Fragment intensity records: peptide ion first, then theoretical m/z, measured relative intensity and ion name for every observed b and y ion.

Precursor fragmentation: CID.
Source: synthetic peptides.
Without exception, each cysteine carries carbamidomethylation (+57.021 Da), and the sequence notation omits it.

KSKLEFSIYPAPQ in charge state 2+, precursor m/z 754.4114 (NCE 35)
244.129 450 y2
315.166 40 y3
344.229 10 b3
412.219 290 y4
457.313 10 b4
548.805 10 b9^2
575.282 320 y5
586.356 60 b5
597.332 20 b10^2
632.850 70 b11^2
646.848 20 y11^2
681.377 190 b12^2
688.366 30 y6
690.364 40 y12^2
733.424 120 b6
775.398 30 y7
820.456 30 b7
922.467 60 y8
933.540 370 b8
1051.510 20 y9
1096.604 819 b9
1193.656 40 b10
1264.694 999 b11
1361.746 20 b12
1379.721 30 y12

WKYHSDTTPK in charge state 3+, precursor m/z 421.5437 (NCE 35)
147.113 33 y1
158.094 67 b2^2
244.166 100 y2
308.156 166 b4^2
315.182 67 b2
351.672 67 b5^2
393.193 67 y7^2
409.185 666 b6^2
446.261 166 y4
474.725 999 y8^2
510.233 200 b8^2
538.772 466 y9^2
558.759 166 b9^2
561.288 100 y5
615.304 67 b4
648.320 300 y6
785.379 33 y7

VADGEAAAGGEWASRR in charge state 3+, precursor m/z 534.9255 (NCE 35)
171.113 40 b2
286.140 20 b3
459.731 30 y8^2
472.204 20 b5
495.249 20 y9^2
566.286 100 y11^2
630.808 30 y12^2
659.318 140 y13^2
716.832 999 y14^2
752.350 240 y15^2

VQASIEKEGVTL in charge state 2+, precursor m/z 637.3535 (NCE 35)
228.134 210 b2
233.150 280 y2
299.171 140 b3
332.218 20 y3
386.203 70 b4
389.239 40 y4
443.237 20 b8^2
444.755 20 y8^2
471.748 50 b9^2
488.271 50 y9^2
499.287 190 b5
518.282 80 y5
521.282 110 b10^2
523.790 80 y10^2
571.806 999 b11^2
587.819 150 y11^2
628.330 659 b6
646.377 180 y6
756.425 80 b7
775.420 649 y7
885.468 110 b8
888.504 230 y8
942.489 80 b9
975.536 370 y9
1041.557 899 b10
1046.573 999 y10
1142.605 30 b11